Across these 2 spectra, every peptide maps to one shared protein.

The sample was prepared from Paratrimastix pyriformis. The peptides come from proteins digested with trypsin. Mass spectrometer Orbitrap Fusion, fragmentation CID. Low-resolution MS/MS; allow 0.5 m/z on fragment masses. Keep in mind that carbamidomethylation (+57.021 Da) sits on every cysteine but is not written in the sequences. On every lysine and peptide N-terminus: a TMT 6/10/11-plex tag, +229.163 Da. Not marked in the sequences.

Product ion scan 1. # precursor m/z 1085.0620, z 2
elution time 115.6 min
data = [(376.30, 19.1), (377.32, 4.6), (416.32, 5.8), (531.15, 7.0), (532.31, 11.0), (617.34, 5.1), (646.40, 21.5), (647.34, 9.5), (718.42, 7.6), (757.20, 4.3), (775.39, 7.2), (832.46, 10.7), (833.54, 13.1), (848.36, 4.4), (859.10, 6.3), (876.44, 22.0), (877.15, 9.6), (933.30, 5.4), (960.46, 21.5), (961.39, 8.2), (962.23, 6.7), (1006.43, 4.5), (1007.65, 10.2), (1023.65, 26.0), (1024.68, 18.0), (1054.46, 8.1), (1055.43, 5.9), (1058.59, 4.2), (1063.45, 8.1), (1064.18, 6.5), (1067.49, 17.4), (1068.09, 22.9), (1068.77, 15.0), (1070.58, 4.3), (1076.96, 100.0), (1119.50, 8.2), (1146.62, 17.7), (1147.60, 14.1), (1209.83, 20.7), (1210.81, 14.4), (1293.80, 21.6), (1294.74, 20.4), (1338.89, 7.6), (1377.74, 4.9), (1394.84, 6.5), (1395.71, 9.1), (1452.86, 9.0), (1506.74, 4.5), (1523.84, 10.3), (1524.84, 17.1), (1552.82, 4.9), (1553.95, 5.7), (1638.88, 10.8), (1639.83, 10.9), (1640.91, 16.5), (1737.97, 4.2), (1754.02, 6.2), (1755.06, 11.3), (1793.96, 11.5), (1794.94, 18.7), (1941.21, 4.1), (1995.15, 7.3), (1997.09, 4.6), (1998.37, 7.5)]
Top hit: WNSTNQWFTENGVK [high]
Annotation: 1076.96 [p-NH3²⁺], 1023.65 [y7], 876.44 [y6], 1293.80 [b8], 960.46 [b6], 646.40 [y4], 1209.83 [y8], 1294.74 [b8 isotope], 376.30 [y1], 1024.68 [y7 isotope], 1146.62 [b7], 1210.81 [y8 isotope], 1147.60 [b7 isotope], 1793.96 [b13], 532.31 [y3], 832.46 [b5], 1523.84 [b10], 647.34 [y4 isotope], 961.39 [b6 isotope], 718.42 [b4], 775.39 [y5], 1394.84 [b9], 1754.02 [y13], 416.32 [b1], 1553.95 [y11 isotope], 617.34 [b3], 1377.74 [b9-NH3], 1552.82 [y11], 377.32 [y1 isotope], 1506.74 [b10-NH3], 1006.43 [y7-NH3]

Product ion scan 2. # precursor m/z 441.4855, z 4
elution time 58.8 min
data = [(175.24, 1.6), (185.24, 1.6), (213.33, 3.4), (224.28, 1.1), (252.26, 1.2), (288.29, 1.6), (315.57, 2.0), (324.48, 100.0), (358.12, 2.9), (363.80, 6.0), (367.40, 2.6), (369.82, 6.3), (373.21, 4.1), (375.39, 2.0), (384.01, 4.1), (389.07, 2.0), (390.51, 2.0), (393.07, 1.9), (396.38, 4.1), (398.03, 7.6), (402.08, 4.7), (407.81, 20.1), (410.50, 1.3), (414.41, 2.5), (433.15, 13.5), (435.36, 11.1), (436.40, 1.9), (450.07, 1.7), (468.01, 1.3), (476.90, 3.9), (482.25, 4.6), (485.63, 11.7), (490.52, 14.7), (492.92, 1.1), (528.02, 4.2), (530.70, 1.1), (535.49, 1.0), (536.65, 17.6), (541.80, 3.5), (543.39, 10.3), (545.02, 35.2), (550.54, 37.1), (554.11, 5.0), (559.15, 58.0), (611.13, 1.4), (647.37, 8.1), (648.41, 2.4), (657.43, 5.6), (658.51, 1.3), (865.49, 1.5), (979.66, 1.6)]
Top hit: ALENHANHPDFLR [high]
Annotation: 559.15 [b8²⁺], 550.54 [y4 or b8-NH3²⁺], 545.02 [y9-H2O²⁺], 407.81 [y10³⁺], 490.52 [b7²⁺], 433.15 [b6²⁺], 485.63 [y8²⁺], 435.36 [y3], 543.39 [b3], 647.37 [y5], 657.43 [b4], 554.11 [y9²⁺], 396.38 [b2-H2O], 414.41 [b2], 648.41 [y5 isotope], 436.40 [y3 isotope], 865.49 [b6], 658.51 [b4 isotope]

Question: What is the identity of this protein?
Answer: Alpha-1,4 glucan phosphorylase (PAPYR_3115, A0ABQ8UUU0).

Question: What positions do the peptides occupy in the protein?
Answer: WNSTNQWFTENGVK (121-134), ALENHANHPDFLR (575-587).

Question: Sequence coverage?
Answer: That is 27 of 891 residues, so 3%.